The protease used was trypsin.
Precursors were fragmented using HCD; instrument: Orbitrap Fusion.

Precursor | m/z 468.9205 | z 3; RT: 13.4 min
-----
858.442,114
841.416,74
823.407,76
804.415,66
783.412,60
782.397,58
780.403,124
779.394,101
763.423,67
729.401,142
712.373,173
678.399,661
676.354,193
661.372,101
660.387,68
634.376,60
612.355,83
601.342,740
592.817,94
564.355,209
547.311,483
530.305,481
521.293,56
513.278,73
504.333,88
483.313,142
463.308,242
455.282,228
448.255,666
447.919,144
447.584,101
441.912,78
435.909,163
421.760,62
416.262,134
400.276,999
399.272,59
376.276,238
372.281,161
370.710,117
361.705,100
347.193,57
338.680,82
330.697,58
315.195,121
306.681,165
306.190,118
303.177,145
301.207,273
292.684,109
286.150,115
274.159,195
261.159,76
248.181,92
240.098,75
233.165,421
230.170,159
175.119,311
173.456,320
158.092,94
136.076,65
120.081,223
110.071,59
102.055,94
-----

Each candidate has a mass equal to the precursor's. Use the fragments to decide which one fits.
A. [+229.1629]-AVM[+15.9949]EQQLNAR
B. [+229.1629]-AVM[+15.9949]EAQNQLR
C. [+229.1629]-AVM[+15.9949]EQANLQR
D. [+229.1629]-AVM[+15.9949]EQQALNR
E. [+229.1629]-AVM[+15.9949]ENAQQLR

Candidate C.

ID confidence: very high
Fragment assignments:
102.055,Imm-E
158.092,y1-NH3
175.119,y1
230.170,tag ion
286.150,y2-NH3
301.207,b1
303.177,y2
372.281,a2
400.276,b2
416.262,y3
483.313,b3-CH4SO
513.278,y4-NH3
530.305,y4
547.311,b3
601.342,y5
612.355,b4-CH4SO
676.354,b4
712.373,y6-NH3
729.401,y6
804.415,b5
841.416,y7-NH3
858.442,y7